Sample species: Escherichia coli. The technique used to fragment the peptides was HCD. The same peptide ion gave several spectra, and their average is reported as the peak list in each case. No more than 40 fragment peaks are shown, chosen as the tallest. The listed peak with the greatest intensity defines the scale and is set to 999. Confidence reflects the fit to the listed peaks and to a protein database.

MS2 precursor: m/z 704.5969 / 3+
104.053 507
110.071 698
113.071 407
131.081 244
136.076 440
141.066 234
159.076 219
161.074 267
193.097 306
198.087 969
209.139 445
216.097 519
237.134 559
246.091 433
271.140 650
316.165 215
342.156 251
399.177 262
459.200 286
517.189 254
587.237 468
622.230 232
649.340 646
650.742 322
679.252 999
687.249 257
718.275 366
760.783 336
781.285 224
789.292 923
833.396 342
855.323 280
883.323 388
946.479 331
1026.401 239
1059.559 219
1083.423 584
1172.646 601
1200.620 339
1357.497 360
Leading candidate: GTGMGMGYGGC[Carbamidomethyl]GGGGHMGMGHW [99%]
Modified residues: carbamidomethylation on C11
Share of listed intensity explained: 62%
Order not fixed by the main ion series: G1-T2, G5-M6, G13-H16, G18-M19, H21-W22
Interpreted peaks:
104.053	imm. M
110.071	imm. H
131.081	a2
136.076	imm. Y
141.066	b2-H2O
159.076	b2
198.087	b3-H2O
216.097	b3
246.091	internal-GMG
342.156	y2
399.177	y3
517.189	b6-H2O
587.237	y5
622.230	y12^2+
650.742	y13^2+
679.252	y14^2+
718.275	y6
760.783	y15^2+
789.292	y16^2+
883.323	y18^2+
1026.401	y10
1083.423	y11
1357.497	y14